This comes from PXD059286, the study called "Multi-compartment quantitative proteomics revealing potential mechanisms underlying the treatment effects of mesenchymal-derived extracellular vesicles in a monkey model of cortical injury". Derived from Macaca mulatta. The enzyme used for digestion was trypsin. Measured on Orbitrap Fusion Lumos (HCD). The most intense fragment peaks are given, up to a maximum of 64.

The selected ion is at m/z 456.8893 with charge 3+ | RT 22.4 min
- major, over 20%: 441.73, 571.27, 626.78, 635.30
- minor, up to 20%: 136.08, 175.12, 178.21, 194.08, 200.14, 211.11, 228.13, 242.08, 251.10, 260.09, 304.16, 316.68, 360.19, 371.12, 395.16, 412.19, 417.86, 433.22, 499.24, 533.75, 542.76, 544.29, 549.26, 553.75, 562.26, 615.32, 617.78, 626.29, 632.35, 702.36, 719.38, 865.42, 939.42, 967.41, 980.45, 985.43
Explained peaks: y1+ +R = 175.12 | y2+ +E = 304.16 | y5+ +ATR = 632.35 | y5++ = 316.68 | y6+ +S = 719.38 | y6++ = 360.19 | y7++ +Y = 441.73 | y8++ +D = 499.24 | y9++ +S = 542.76 | y10++ +G = 571.27 | y11++ +Q = 635.30 | b2+ +VQ = 228.13 | y4-NH3+ = 544.29 | y5-NH3+ = 615.32 | y6-NH3+ = 702.36 | y7-NH3+ = 865.42 | y7-NH3++ = 433.22 | y8-NH3+ = 980.45 | y9-H2O++ = 533.75 | y10-H2O++ = 562.26 | y11-H2O++ = 626.29 | y11-NH3++ = 626.78 | b2-NH3+ = 211.11 | a2+ = 200.14 | int. GSD-H2O = 242.08 | int. YS = 251.10 | int. GSD = 260.09 | immonium Y = 136.08
Hits:
- VQGSDYSATRER [0.99]
Mods: none | Monoisotopic mass: 1367.6430 Da | Precursor mass error: +2.3 ppm | Bond coverage: 9 of 11 | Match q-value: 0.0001 | Order not shown by the fragments: A8-R10